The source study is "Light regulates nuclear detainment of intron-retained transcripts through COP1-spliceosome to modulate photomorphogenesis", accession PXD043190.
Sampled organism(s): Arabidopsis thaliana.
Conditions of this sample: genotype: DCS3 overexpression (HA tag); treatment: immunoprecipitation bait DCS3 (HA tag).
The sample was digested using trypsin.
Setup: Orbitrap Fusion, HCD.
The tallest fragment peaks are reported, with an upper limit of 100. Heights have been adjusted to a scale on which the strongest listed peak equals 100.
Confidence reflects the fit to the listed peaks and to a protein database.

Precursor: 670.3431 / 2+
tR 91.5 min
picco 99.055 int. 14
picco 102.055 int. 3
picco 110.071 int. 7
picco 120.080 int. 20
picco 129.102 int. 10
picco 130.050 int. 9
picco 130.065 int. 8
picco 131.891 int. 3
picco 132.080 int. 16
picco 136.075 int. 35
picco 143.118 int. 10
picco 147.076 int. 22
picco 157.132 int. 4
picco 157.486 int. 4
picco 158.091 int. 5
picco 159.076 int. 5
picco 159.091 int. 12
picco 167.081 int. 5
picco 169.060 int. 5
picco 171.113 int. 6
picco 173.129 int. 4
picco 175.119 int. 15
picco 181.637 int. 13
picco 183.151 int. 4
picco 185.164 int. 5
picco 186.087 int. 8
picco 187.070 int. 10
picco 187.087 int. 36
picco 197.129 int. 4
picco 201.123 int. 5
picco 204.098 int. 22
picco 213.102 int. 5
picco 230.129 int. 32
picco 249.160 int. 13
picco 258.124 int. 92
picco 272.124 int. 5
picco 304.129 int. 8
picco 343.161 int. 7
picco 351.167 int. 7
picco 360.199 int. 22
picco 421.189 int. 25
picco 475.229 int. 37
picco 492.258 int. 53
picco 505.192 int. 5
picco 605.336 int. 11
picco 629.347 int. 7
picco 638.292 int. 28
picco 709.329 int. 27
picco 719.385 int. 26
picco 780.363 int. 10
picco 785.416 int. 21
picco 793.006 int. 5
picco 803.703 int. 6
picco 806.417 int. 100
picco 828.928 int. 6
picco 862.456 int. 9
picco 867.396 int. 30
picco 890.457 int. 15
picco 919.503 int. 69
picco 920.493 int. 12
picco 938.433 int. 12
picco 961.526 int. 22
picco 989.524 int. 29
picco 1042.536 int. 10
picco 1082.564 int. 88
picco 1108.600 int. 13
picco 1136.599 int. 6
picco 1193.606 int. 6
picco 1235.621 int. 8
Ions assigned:
175.119 → y1 +R
492.258 → y4 +PGY
605.336 → y5 +L
719.385 → y6 +N
360.199 → y6^2
806.417 → y7 +S
919.503 → y8 +L
1082.564 → y9 +Y
258.124 → b2 +AW
421.189 → b3 +Y
158.091 → y1-17
475.229 → y4-17
230.129 → a2
173.129 → int(LS-28)
201.123 → int(LS)
136.075 → Imm-Y
159.091 → Imm-W
Sequence: AWYLSNLPGYR 99%
Elemental formula: C64H90N16O16
Precursor mass error: -0.3 ppm
Bonds covered: 7 of 10
Protein match: Photosystem I reaction center subunit XI, chloroplastic (PSAL, Q9SUI4)
Residues: 85-95
Organism: Arabidopsis thaliana